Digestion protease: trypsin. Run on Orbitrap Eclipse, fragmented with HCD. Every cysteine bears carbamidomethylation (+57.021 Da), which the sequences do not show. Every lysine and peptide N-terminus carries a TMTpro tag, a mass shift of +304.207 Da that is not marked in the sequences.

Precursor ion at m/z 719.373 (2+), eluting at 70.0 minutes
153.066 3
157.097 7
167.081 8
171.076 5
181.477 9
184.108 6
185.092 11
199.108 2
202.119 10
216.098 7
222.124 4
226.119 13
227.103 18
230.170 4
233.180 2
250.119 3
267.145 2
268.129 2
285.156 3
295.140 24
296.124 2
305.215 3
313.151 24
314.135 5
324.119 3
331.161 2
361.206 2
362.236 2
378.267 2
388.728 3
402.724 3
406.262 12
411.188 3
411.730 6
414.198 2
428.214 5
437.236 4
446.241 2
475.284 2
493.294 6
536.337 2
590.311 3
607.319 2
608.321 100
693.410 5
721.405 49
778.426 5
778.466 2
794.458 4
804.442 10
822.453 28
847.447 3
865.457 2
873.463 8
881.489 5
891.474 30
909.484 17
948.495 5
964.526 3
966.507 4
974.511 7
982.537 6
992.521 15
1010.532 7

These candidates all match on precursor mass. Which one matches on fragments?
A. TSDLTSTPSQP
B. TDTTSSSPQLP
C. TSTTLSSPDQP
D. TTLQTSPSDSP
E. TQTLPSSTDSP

A, i.e. TSDLTSTPSQP. Compare the matched b and y ions: 9 for A, 1 for B, 3 for C, 1 for D and 1 for E.

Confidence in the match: very strong, 99%
Ion assignments: b3 (608.321); b4 (721.405); b6-H2O (891.474); b5 (822.453); y3-H2O (313.151); y2-NH3 (227.103); b6 (909.484); b7-H2O (992.521); y2-H2O (226.119); b1 (406.262); internal-PS (185.092); b5-H2O (804.442); internal-PS-H2O (167.081); b7 (1010.532); internal-PS-CO (157.097); internal-SQ (216.098); b2 (493.294); a7 (982.537); a4 (693.410); y4 (428.214); a6 (881.489); y3-NH3 (314.135); a5 (794.458); cleaved tag (305.215); y4-NH3 (411.188); b3-H2O (590.311); b2-H2O (475.284); internal-TP (199.108); y3 (331.161); internal-TPSQ (414.198); a1 (378.267)